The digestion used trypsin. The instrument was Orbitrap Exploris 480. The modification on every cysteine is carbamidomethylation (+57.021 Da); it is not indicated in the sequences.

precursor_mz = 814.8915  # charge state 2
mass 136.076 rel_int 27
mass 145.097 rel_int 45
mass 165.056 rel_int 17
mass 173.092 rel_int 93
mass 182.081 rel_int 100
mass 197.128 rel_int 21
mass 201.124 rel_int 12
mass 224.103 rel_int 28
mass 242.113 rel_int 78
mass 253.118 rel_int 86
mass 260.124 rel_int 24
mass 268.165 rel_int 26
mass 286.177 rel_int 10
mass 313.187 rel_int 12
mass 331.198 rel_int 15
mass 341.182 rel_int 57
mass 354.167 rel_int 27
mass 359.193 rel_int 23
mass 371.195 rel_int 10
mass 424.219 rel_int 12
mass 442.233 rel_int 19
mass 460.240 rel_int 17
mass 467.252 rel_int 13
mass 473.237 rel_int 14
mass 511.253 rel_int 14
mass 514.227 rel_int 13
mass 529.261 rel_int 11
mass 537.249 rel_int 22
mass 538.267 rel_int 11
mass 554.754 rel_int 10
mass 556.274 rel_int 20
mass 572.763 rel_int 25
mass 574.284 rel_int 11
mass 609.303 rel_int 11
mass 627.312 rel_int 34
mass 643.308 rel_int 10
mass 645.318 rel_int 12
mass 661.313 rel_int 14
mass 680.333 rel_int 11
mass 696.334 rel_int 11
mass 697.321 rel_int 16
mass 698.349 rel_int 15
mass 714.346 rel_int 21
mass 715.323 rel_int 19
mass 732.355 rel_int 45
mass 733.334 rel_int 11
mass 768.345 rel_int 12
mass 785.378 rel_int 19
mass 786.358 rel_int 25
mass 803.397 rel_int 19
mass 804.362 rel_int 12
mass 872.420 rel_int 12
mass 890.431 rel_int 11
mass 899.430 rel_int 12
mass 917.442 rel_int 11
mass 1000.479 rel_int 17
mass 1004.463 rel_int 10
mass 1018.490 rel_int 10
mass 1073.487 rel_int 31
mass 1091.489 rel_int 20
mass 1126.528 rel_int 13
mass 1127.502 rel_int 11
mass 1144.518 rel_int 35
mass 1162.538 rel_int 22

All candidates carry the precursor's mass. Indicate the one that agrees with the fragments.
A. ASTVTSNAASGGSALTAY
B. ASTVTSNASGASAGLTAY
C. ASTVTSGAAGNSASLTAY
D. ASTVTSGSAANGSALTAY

A, peptide ASTVTSNAASGGSALTAY.

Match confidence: 99%
What each peak is: 182.081 -> y1 | 173.092 -> internal-TA | 253.118 -> y2 | 242.113 -> b3-H2O | 341.182 -> b4-H2O | 732.355 -> b8 | 145.097 -> internal-TA-CO | 1144.518 -> b14-H2O | 1073.487 -> b13-H2O | 136.076 -> immonium Y | 354.167 -> y3 | 268.165 -> internal-ALT-H2O | 786.358 -> b9-NH3 | 260.124 -> b3 | 359.193 -> b4 | 1162.538 -> b14 | 714.346 -> b8-H2O | 1091.489 -> b13 | 715.323 -> b8-NH3 | 785.378 -> b9-H2O | 803.397 -> b9 | 442.233 -> b5-H2O | 460.240 -> b5 | 331.198 -> a4 | 661.313 -> b7 | 467.252 -> y4 | 872.420 -> b10-H2O | 201.124 -> internal-TV | 890.431 -> b10 | 529.261 -> b6-H2O | 643.308 -> b7-H2O | 1004.463 -> b12 | 286.177 -> internal-ALT